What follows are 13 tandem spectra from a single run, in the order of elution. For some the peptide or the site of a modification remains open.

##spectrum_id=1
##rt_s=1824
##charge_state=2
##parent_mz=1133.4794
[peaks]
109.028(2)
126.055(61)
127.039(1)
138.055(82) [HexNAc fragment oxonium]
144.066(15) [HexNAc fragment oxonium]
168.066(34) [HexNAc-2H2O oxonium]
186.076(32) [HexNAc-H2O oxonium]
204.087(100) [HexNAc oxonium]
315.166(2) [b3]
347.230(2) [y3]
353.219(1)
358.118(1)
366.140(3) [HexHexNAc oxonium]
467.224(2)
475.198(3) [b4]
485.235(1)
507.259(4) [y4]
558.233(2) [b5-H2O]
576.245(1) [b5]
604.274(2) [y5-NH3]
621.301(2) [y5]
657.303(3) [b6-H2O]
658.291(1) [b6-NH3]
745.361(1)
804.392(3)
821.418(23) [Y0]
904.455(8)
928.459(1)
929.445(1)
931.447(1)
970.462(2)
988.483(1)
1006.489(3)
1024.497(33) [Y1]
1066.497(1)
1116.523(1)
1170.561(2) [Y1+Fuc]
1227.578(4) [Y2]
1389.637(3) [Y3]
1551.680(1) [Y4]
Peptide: SLN[Glycan:HexNAc4Hex3Fuc1]C[Carbamidomethyl]TVK
ID confidence: 90%
Other candidates: none found
Molecular formula: C89H152N14O51S; Precursor mass error: -0.4 ppm; Intensity explained: 79%

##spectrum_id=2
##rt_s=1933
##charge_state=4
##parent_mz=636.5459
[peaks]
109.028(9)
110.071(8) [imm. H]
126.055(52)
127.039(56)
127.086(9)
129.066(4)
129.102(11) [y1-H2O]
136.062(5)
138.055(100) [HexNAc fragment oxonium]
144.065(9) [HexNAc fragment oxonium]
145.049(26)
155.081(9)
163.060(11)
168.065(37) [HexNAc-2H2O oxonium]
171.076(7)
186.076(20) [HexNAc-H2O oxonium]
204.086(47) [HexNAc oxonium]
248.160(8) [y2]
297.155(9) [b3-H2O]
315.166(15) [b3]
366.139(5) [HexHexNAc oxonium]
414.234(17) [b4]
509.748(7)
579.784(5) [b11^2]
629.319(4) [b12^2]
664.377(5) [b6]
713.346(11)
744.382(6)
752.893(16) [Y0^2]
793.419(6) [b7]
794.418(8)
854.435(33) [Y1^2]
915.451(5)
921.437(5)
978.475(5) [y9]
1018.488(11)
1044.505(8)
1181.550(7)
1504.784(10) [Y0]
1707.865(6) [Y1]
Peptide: VSQVLHEGGHNVTK carrying about 1038 Da of N-glycan of unsettled composition
ID confidence: 90%
Other candidates: none found

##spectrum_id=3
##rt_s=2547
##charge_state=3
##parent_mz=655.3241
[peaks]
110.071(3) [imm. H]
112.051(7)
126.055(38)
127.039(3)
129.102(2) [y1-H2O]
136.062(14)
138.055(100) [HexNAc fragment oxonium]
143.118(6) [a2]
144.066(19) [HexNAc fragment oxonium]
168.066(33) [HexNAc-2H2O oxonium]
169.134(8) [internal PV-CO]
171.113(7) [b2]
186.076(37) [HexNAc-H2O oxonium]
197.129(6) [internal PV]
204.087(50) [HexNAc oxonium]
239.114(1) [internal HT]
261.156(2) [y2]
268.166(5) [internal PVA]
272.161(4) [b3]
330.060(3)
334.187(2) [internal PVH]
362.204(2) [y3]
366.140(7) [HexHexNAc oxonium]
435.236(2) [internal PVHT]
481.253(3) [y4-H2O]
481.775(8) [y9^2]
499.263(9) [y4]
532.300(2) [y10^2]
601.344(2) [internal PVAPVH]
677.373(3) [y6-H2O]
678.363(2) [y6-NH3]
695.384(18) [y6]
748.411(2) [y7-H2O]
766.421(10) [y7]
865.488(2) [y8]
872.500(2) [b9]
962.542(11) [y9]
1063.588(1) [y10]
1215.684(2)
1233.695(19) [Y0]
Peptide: GLTPVAPVHTNK with O-linked sugar of composition HexNAc2Hex2 (+730.264 Da) (unlocalised)
ID confidence: 90%
Other candidates: none found

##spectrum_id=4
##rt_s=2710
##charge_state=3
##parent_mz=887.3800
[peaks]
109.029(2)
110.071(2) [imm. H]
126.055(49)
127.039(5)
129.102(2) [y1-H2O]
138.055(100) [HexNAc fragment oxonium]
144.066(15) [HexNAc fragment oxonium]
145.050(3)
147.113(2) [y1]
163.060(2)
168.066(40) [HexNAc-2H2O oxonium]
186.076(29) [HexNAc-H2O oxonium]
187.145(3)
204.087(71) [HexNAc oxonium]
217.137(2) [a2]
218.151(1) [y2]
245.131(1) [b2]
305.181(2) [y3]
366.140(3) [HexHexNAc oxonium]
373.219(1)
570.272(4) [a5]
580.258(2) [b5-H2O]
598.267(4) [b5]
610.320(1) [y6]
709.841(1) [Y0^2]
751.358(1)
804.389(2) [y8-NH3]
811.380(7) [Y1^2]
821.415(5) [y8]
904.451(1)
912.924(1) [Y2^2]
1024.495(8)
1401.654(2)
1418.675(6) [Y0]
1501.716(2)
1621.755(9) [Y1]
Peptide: IMESHPNGTFSAK, glycosylated (about 1241 Da of glycan, composition uncertain)
ID confidence: 90%
Other candidates: none found

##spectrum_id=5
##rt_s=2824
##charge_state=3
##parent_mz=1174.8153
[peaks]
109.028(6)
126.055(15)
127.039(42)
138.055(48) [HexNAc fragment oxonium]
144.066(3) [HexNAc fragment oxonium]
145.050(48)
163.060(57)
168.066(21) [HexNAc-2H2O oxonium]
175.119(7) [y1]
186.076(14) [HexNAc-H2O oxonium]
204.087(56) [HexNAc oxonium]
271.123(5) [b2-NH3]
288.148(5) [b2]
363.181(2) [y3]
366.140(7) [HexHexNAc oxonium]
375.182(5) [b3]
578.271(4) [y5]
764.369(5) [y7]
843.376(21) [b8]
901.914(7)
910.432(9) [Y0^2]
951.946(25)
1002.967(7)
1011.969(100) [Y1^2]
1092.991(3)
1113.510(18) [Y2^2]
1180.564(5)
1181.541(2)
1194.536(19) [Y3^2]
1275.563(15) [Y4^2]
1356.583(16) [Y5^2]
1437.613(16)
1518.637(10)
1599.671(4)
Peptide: MRSPGAQDN[Glycan:HexNAc2Hex8]VSVSQGMR
ID confidence: 90%
Other candidates: none found
Molecular formula: C135H228N28O76S2; Precursor mass error: -1.1 ppm; Intensity explained: 61%; Taxon: Mus musculus

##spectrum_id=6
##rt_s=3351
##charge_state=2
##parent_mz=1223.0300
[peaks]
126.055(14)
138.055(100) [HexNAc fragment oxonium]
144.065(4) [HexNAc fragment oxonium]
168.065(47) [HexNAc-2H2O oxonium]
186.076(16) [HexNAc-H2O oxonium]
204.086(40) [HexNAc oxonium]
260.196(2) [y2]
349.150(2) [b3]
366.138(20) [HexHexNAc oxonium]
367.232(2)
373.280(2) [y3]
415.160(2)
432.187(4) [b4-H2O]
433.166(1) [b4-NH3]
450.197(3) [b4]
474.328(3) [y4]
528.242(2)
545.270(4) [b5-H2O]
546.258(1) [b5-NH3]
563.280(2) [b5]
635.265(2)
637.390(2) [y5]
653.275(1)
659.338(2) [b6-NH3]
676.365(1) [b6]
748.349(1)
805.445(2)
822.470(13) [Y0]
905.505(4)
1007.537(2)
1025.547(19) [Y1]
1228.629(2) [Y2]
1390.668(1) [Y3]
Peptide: AN[Glycan:HexNAc4Hex5]YTILK
ID confidence: 90%
Other candidates: none found
Molecular formula: C100H165N13O56; Precursor mass error: -0.4 ppm; Intensity explained: 90%; Taxon: Mus musculus

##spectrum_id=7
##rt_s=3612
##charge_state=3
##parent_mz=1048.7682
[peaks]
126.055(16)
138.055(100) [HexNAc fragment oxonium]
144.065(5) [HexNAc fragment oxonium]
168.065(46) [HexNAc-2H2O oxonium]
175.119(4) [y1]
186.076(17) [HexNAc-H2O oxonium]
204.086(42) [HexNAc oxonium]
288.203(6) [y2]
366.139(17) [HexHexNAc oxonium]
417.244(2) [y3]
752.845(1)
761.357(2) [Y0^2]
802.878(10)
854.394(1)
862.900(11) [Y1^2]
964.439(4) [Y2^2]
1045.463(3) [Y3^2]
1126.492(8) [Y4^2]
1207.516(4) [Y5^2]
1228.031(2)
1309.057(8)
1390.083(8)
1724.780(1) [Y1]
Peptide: AC[Carbamidomethyl]MN[Glycan:HexNAc4Hex5]ETRIEELR
ID confidence: 90%
Other candidates: none found
Molecular formula: C122H206N24O67S2; Precursor mass error: -2.0 ppm; Intensity explained: 85%; Taxon: Mus musculus

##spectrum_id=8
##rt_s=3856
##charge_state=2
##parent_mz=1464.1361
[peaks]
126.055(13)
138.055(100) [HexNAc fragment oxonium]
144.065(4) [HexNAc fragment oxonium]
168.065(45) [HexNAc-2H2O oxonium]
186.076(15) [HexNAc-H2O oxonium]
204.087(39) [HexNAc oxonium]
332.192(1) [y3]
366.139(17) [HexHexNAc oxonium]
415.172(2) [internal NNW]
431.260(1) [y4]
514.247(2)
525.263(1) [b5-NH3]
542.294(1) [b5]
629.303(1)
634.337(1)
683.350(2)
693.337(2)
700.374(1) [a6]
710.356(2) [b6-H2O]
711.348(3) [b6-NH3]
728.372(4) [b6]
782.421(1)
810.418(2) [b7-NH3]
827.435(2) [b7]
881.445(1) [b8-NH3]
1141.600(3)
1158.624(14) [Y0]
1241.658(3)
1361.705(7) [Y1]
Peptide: VTINNWVANK carrying about 1769 Da of N-glycan of unsettled composition
ID confidence: 90%
Other candidates: none found

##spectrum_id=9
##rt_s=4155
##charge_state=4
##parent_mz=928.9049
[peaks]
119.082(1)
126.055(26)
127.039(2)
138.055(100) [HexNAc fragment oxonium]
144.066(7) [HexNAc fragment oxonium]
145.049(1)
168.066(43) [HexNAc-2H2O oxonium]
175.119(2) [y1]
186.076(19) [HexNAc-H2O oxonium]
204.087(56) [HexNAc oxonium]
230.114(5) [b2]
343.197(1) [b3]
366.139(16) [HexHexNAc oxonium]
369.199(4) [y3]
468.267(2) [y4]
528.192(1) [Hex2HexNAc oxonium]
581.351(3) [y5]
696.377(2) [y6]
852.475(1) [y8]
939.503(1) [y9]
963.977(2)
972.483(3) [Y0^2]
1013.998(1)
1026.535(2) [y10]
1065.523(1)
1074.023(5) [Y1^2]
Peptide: TQLTC[Carbamidomethyl]SLNSSGVDIVGHR, glycosylated (about 1769 Da of glycan, composition uncertain)
ID confidence: 90%
Other candidates: none found

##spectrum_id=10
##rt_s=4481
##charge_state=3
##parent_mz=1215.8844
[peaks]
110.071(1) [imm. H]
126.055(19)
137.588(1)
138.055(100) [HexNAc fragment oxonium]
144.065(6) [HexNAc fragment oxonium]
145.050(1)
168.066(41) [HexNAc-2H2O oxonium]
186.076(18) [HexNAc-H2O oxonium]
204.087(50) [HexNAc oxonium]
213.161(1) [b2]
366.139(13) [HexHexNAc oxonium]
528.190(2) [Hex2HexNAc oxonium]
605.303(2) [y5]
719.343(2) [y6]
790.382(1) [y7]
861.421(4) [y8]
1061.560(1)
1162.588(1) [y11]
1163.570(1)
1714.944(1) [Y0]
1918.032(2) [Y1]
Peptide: VLLNLTTVAANHGYTK carrying about 1931 Da of N-glycan of unsettled composition
ID confidence: 90%
Other candidates: none found

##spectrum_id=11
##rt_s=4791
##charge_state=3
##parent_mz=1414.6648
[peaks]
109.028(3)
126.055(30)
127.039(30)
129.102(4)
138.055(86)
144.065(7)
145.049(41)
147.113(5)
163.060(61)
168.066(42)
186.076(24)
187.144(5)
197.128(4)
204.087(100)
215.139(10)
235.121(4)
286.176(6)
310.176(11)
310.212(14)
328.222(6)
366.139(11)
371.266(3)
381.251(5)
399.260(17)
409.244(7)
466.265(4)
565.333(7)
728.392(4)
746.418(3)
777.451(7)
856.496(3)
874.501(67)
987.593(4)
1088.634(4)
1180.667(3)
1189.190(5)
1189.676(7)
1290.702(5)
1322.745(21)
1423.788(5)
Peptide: none found

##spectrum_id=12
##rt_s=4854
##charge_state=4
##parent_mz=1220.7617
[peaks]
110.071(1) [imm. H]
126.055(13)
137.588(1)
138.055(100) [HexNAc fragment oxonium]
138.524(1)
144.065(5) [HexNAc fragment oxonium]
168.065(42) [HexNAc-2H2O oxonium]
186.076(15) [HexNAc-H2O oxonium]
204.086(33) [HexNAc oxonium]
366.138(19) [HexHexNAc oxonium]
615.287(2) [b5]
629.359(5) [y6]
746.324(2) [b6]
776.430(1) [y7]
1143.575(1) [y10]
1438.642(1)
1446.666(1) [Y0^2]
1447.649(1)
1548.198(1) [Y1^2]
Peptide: YSVQHMYFTYN[Glycan:HexNAc5Hex6]LSDTEHFPNAISK
ID confidence: 90%
Other candidates: none found
Molecular formula: C208H311N37O95S; Precursor mass error: -3.8 ppm; Intensity explained: 93%; Taxon: Mus musculus

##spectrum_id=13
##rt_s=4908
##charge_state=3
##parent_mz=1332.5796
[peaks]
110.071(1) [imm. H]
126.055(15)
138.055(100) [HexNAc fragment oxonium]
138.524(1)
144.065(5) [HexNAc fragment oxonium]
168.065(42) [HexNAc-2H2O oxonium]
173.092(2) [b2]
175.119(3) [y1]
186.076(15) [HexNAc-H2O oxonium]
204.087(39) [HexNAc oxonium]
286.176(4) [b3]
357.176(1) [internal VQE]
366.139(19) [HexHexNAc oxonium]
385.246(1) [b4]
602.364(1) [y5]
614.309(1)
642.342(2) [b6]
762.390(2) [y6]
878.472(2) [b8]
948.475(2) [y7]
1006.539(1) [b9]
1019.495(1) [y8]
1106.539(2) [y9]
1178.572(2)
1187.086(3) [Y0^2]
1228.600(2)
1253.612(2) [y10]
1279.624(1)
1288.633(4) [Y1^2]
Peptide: TALVQEVHQNFSAWC[Carbamidomethyl]SQVIR carrying about 1623 Da of N-glycan of unsettled composition
ID confidence: 90%
Other candidates: none found

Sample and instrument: Species: Mus musculus. Sample details: material: liver. Digestion enzyme: trypsin. Instrument | LTQ Orbitrap Velos.